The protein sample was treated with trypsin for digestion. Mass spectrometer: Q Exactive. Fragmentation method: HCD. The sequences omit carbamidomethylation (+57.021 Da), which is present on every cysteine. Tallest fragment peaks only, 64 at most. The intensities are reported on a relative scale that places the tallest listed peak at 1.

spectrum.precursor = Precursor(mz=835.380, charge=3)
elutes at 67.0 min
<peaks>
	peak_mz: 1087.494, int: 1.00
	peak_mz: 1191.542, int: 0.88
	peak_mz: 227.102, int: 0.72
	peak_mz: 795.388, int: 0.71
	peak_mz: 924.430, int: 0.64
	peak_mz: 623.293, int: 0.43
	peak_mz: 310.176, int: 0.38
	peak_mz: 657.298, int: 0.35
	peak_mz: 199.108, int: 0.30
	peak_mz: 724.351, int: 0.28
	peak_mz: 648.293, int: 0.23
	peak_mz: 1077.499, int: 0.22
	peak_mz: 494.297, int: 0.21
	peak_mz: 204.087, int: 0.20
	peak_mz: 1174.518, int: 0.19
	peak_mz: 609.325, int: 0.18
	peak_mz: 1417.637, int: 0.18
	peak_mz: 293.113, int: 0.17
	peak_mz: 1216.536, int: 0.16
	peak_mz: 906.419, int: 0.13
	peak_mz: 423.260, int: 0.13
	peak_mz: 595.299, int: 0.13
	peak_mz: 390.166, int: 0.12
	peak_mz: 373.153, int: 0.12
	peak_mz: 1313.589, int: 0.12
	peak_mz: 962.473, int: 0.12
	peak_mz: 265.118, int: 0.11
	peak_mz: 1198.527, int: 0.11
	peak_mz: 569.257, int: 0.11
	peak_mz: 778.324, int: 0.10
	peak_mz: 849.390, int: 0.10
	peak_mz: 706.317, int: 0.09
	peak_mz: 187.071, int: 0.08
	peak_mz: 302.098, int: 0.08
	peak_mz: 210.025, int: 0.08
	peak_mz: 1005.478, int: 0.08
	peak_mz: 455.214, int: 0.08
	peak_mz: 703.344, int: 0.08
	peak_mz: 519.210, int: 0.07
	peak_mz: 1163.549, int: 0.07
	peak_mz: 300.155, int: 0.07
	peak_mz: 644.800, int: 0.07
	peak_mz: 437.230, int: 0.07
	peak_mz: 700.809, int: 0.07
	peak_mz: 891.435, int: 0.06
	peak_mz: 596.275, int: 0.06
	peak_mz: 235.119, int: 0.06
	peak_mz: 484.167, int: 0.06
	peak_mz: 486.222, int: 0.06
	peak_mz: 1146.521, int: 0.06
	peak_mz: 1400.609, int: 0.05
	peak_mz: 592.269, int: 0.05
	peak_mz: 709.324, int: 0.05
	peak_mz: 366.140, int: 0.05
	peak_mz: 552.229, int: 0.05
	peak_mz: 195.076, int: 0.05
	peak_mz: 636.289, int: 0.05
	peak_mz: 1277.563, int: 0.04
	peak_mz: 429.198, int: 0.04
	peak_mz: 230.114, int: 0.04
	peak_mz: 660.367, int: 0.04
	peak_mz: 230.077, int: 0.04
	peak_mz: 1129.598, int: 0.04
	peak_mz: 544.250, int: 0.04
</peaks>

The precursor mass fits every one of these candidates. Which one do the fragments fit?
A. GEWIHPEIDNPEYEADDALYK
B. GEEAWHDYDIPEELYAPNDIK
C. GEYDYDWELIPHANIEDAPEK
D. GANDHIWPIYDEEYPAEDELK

A (GEWIHPEIDNPEYEADDALYK). Matched b and y fragment ions: 23 for A, 1 for B, 1 for C and 2 for D.

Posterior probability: 0.99
What each peak is: 187.07 b(2), 199.11 int PE-CO, 227.10 int PE, 230.08 int DN, 235.12 int HP, 265.12 int EY-CO, 293.11 int EY, 300.16 int DAL, 302.10 int ADD, 310.18 y(2), 373.15 b(3), 390.17 int PEY, 423.26 y(3), 437.23 int WIH, 455.21 int PEID, 494.30 y(4), 519.21 int PEYE, 544.25 y(9) 2+, 569.26 int PEIDN, 595.30 a(5), 596.28 b(10) 2+, 609.33 y(5), 623.29 b(5), 636.29 b(11)-NH3 2+, 644.80 b(11) 2+, 648.29 y(11)-H2O 2+, 657.30 y(11) 2+, 700.81 b(12)-NH3 2+, 709.32 b(12) 2+, 724.35 y(6), 795.39 y(7), 849.39 b(7), 906.42 y(8)-H2O, 924.43 y(8), 962.47 b(8), 1077.50 b(9), 1087.49 y(9), 1163.55 a(10), 1174.52 b(10)-NH3, 1191.54 b(10), 1198.53 y(10)-H2O, 1216.54 y(10), 1313.59 y(11), 1400.61 b(12)-NH3, 1417.64 b(12)